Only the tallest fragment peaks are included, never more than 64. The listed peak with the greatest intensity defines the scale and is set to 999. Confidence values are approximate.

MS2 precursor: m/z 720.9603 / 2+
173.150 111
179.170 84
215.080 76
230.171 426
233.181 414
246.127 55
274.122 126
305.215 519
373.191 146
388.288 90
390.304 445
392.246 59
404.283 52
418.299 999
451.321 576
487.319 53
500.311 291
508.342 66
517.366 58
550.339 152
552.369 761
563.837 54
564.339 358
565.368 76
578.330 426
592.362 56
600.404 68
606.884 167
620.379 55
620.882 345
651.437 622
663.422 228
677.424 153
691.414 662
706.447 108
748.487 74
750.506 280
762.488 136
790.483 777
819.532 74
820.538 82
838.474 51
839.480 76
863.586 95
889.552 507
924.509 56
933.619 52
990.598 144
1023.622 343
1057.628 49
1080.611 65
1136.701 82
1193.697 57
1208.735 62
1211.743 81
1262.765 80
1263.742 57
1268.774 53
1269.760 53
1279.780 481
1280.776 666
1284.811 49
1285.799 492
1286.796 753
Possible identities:
1) [TMTpro]-IC[Carbamidomethyl]LVVTK[TMTpro] (99%)
Modified residues: a TMTpro tag on the N-terminus, carbamidomethylation on C2 and a TMTpro tag on K7
Formula: C53[13C]14H119N11[15N]4O16S
Bonds covered: 6 of 6
From protein: Glutathione S-transferase C-terminal domain-containing protein (GSTCD, Q8NEC7)
Position in protein: 48-54
Protein's organism: Homo sapiens
Peak assignments:
246.127,int(C[Carbamidomethyl]L-CO)
274.122,int(C[Carbamidomethyl]L)
305.215,intact tag
373.191,int(C[Carbamidomethyl]LV)
390.304,a1
418.299,b1
451.321,y1
550.339,a2
552.369,y2
578.330,b2
651.437,y3
663.422,a3
691.414,b3
750.506,y4
762.488,a4
790.483,b4
863.586,y5
889.552,b5
990.598,b6
1023.622,y6

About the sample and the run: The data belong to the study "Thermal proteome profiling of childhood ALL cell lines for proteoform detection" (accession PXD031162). Sample origin: Homo sapiens. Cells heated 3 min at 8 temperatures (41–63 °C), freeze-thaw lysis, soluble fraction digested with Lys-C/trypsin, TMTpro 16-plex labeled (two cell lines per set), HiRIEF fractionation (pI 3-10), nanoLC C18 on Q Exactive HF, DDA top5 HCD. Sample details: material: cells; health: childhood B cell precursor acute lymphoblastic leukemia; extract: soluble protein after heat treatment; fraction: 56. Enzymatic digestion was performed using trypsin. The fragmentation method was HCD, and the measurements were made on Q Exactive HF.